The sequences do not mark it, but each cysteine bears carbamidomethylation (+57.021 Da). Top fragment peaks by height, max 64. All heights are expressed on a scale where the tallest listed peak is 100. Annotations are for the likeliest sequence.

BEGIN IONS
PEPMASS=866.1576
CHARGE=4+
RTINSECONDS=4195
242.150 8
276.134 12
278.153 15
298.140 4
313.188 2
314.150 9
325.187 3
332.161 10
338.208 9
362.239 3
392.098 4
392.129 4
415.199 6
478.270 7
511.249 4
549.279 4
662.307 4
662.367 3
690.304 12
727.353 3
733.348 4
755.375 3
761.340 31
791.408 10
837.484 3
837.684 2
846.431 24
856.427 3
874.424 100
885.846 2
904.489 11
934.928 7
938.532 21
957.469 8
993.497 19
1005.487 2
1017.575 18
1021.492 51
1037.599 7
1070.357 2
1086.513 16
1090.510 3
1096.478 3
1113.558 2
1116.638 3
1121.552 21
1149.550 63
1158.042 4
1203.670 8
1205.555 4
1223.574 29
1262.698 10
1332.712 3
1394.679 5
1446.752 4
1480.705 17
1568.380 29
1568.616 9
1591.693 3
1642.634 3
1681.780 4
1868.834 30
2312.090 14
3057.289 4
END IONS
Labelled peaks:
874.424	b7
1149.550	b9
1021.492	b8
761.340	b6
1223.574	y10
846.431	a7
1121.552	a9
993.497	a8
1480.705	b12
1086.513	y9
278.153	y2
276.134	internal FQ
690.304	b5
332.161	internal PSF
314.150	internal PSF-H2O
957.469	y8
478.270	y4
934.928	y17²⁺
662.307	a5
511.249	b8²⁺
1205.555	y10-H2O
733.348	a6
298.140	internal PEA
755.375	y6
856.427	y7
Rank 1: FRCPEALFQPSFLGMEASGIHETTYNSIMK
Estimated probability: 90%
PTMs: only the fixed ones | Error: -7.0 ppm | Share of listed intensity explained: 64%
Another precursor seems to contribute: GAGTNESVLIEILCTR, charge 2, m/z 866.95; its peaks: y4 549.279, y5 662.367, y6 791.408, y7 904.489, y8 1017.575, y9 1116.638, y10 1203.670, y11 1332.712, y12 1446.752

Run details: In terms of species, the sample is from Schistosoma mansoni. Conditions of this sample: material: esophageal fragment; time: adult, 45 days after mouse infection. Peptides were produced with trypsin as the protease.